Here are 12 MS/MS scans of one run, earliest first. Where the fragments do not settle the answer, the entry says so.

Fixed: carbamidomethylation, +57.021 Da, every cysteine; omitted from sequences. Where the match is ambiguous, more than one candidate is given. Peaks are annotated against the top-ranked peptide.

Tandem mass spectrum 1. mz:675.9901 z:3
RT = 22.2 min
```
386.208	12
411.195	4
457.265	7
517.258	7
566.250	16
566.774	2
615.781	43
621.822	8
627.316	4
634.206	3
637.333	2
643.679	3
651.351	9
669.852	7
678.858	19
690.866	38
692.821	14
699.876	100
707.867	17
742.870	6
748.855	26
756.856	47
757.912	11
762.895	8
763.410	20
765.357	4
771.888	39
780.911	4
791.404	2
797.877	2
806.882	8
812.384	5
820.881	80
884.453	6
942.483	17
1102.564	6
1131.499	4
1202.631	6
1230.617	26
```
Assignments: y4 (386.208) | b10 (1131.499) | b10++ (566.250) | b11++ (615.781) | b13++ (692.821) | b14++ (756.856) | b15++ (820.881) | b10-H3PO4++ (517.258) | b14-H3PO4++ (707.867) | b15-H3PO4++ (771.888) | b15-NH3++ (812.384) | b17-H3PO4++ (884.453)
Likeliest peptide: RSS[+79.9663]PSARPPDVPGQQPQAA
Estimated probability: 60%
Could also be: RSSPS[+79.9663]ARPPDVPGQQPQAA 15%; RS[+79.9663]SPSARPPDVPGQQPQAA 15%
Same sequence; the site is what is uncertain.
Taxon: Homo sapiens

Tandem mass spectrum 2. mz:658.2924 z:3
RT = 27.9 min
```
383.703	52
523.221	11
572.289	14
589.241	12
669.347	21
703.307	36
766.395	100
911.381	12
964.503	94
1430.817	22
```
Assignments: y4 (572.289) | y5 (669.347) | y6 (766.395) | y6++ (383.703) | y8 (964.503)
Likeliest peptide: YS[+79.9663]PSNGPPQPTPPPHYR at M+1
Estimated probability: 55%
Could also be: YSPS[+79.9663]NGPPQPTPPPHYR at M+1 15%; YSPSN[+0.9840]GPPQPT[+79.9663]PPPHYR 10%
Taxon: Homo sapiens

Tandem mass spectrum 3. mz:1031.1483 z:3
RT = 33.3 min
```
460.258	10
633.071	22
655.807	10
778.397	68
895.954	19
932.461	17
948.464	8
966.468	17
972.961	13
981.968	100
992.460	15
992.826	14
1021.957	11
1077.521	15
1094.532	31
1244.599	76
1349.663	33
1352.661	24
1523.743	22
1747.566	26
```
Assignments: y8 (778.397) | y10 (966.468) | y11 (1094.532) | y16 (1523.743) | y19++ (895.954) | y25++ (1244.599) | y27++ (1349.663) | y28+++ (932.461) | y10-H2O (948.464) | y11-NH3 (1077.521)
Likeliest peptide: QS[+79.9663]PPLPGREEEPGLGDSGIQSTPGSGHAPR at M+1
Estimated probability: 55%

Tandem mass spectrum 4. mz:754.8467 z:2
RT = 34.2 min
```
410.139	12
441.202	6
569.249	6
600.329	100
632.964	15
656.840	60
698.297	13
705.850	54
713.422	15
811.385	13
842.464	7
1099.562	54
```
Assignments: y5 (600.329) | y6 (713.422) | y7 (842.464) | y9 (1099.562) | b3 (410.139) | b4-H3PO4 (441.202) | b5-H3PO4 (569.249) | b6-H3PO4 (698.297) | b7-H3PO4 (811.385) | parent-H3PO4++ (705.850)
Likeliest peptide: S[+79.9663]EIEQEIPVEQK
Estimated probability: 90%
Elemental formula: C61H102N15O27P; Matched intensity: 79%; Taxon: Homo sapiens; Termini: one end was not made by the enzyme; Order taken from the database: S1-I3, E4-Q5, P8-K12

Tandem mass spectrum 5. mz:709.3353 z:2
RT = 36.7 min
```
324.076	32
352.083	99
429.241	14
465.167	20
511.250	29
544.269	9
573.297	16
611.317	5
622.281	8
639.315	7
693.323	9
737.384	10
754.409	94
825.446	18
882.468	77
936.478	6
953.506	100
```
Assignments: y4 (465.167) | b7 (754.409) | b8 (882.468) | b9 (953.506) | y12-H2O++ (622.281) | b7-NH3 (737.384) | b9-NH3 (936.478)
Likeliest peptide: RKPPAM[+15.9949]GQAPPAT[+79.9663]
Estimated probability: 50%

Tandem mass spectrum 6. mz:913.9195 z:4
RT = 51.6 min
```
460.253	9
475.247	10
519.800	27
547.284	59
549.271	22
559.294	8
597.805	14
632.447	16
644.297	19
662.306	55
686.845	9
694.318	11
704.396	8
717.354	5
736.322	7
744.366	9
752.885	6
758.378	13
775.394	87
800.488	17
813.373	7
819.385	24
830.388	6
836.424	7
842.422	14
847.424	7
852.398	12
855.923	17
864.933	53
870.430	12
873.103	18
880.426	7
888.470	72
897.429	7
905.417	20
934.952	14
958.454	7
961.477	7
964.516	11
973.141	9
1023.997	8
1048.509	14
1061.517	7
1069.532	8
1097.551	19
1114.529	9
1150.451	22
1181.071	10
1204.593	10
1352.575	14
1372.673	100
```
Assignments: y4 (460.253) | y5 (547.284) | y6 (662.306) | y7 (775.394) | y8 (888.470) | b4 (475.247) | y6-H2O (644.297) | y7-NH3 (758.378) | b20-H3PO4++ (1023.997)
Likeliest peptide: LHHSLS[+79.9663]FSGFPSGHHQPPGGLES[+79.9663]PLLLDSPTSR at M+1
Estimated probability: 15%
Could also be: LHHSLSFS[+79.9663]GFPSGHHQPPGGLES[+79.9663]PLLLDSPTSR at M+1 15%; LHHSLSFSGFPS[+79.9663]GHHQPPGGLES[+79.9663]PLLLDSPTSR at M+1 15%; LHHS[+79.9663]LSFSGFPSGHHQPPGGLES[+79.9663]PLLLDSPTSR at M+1 5%
Same sequence; the site is what is uncertain.

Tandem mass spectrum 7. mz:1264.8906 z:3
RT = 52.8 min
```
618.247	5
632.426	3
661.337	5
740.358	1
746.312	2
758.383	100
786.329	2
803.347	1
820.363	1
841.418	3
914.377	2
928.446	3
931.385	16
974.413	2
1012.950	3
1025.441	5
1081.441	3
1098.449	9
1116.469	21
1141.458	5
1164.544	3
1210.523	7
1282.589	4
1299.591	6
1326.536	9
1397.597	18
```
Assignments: y5 (661.337) | y6 (758.383) | y22++ (1210.523) | b8 (803.347) | b10 (931.385) | b12 (1116.469) | y7-H3PO4 (841.418) | y8-H3PO4 (928.446) | b10-NH3 (914.377) | b12-H2O (1098.449) | int. PGNAYD (618.247)
Likeliest peptide: GQPGNAYDGAGQPSAAYLSM[+15.9949]SQGAVANANST[+79.9663]PPPYER at M+2
Estimated probability: 45%
Could also be: GQPGNAYDGAGQPSAAYLSM[+15.9949]SQGAVANANS[+79.9663]TPPPYER at M+2 10%
Same sequence; the site is what is uncertain.

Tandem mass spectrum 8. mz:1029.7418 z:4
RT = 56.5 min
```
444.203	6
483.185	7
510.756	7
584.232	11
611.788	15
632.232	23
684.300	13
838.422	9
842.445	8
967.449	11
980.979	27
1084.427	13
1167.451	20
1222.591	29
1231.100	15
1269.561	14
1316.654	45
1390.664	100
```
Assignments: y8 (838.422) | y9 (967.449) | y12 (1222.591) | y12++ (611.788) | y14 (1390.664) | b9 (1084.427) | b8-H3PO4++ (444.203) | b10-H2O (1167.451) | b10-H2O++ (584.232) | b12-H2O++ (684.300)
Likeliest peptide: VRS[+79.9663]PSSCMVTVTVTATSEQPHIYIPAPASELDSSSTTK at M+1
Estimated probability: 35%
Could also be: VRSPSS[+79.9663]CMVTVTVTATSEQPHIYIPAPASELDSSSTTK at M+1 10%; VRSPS[+79.9663]SCMVTVTVTATSEQPHIYIPAPASELDSSSTTK at M+1 10%
Same sequence; the site is what is uncertain.

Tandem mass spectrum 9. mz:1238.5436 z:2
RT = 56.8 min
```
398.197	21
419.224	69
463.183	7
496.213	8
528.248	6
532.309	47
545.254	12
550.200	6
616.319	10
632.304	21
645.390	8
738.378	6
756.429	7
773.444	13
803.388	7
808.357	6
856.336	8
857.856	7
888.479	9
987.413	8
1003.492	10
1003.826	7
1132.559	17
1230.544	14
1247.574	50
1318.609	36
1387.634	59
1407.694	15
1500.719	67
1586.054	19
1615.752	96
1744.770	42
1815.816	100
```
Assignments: y4 (419.224) | y5 (532.309) | y6 (645.390) | y7 (773.444) | y8 (888.479) | y9 (1003.492) | y10 (1132.559) | y11 (1247.574) | y12 (1318.609) | y7-NH3 (756.429) | y11-NH3 (1230.544) | y13-H3PO4 (1387.634) | y14-H3PO4 (1500.719) | y15-H3PO4 (1615.752) | y16-H3PO4 (1744.770) | y17-H3PO4 (1815.816) | b4-H2O (398.197) | b6-H2O (616.319) | int. FAED (463.183)
Likeliest peptide: SQLSFAEDIS[+79.9663]ADEDDQILSQGK
Estimated probability: 99%
Elemental formula: C100H159N26O45P; Matched intensity: 83%; Taxon: Homo sapiens; Termini: one end was not made by the enzyme; Order taken from the database: S1-S10, S19-K22

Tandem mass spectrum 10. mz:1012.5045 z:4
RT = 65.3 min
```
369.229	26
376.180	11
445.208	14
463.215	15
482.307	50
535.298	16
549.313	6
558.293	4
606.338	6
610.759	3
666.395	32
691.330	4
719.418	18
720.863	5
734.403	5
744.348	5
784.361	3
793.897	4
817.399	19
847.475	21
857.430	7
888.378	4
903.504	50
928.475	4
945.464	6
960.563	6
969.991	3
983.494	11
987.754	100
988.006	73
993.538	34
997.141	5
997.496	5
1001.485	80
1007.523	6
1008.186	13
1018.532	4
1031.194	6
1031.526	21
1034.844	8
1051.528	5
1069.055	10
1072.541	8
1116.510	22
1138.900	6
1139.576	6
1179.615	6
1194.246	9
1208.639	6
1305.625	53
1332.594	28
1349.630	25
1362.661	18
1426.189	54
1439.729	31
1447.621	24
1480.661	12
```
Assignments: y3 (369.229) | y8 (945.464) | b8 (744.348) | b9 (857.430) | b10 (928.475) | b13 (1139.576) | b26++ (1305.625) | b28++ (1426.189) | y5-H3PO4 (535.298) | y6-H3PO4 (606.338) | y7-H3PO4 (734.403) | y8-H3PO4 (847.475) | y9-H3PO4 (960.563) | y10-H3PO4++ (549.313) | y20-H3PO4++ (1179.615) | parent-H3PO4++++ (987.754) | parent-H3PO4++++ isotope (988.006)
Likeliest peptide: GKGDGSELLAGPGGPPAERTEDEEFLIQHLLQAPS[+79.9663]PPR at M+1
Estimated probability: 85%
Elemental formula: C173H274N49O61P; Matched intensity: 38%; Taxon: Homo sapiens; Order taken from the database: G1-L8, G11-G13, G14-L26, I27-Q28, H29-L30, L31-S35, P36-R38

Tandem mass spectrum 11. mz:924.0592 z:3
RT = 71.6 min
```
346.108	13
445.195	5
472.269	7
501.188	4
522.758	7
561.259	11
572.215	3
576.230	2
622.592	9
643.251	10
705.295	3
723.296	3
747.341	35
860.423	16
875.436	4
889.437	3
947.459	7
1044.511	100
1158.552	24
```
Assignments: y4 (561.259) | y5 (747.341) | y6 (860.423) | y7 (947.459) | y8 (1044.511) | y8++ (522.758) | y9 (1158.552) | b4 (445.195)
Likeliest peptide: TEDVM[+15.9949]FIS[+79.9663]DNESFNPSLWEEQR at M+1
Estimated probability: 45%
Could also be: TEDVM[+15.9949]FISDNES[+79.9663]FNPSLWEEQR at M+1 35%; T[+79.9663]EDVM[+15.9949]FISDNESFNPSLWEEQR at M+1 5%
Same sequence; the site is what is uncertain.
Taxon: Homo sapiens

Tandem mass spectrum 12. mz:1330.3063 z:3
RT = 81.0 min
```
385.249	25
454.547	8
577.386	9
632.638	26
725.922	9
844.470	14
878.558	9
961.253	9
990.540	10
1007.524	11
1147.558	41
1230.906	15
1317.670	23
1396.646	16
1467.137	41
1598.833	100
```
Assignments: y3 (385.249) | y7 (844.470) | y10 (1147.558) | y12 (1317.670) | y15 (1598.833)
Likeliest peptide: GLVGGQEEASQEAGLPAGAGPS[+79.9663]PTFPALGIGMDSCVIPLR at M+2
Estimated probability: 45%
Could also be: GLVGGQEEASQEAGLPAGAGPSPT[+79.9663]FPALGIGMDSCVIPLR at M+2 5%; GLVGGQEEAS[+79.9663]QEAGLPAGAGPSPTFPALGIGMDSCVIPLR at M+2 5%
Same sequence; the site is what is uncertain.

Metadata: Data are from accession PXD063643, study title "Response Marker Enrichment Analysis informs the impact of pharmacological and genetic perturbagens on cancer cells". Sample: Homo sapiens. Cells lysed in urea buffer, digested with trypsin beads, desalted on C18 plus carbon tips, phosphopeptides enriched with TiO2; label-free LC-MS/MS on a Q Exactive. The peptides come from proteins digested with trypsin. The instrument was Q Exactive.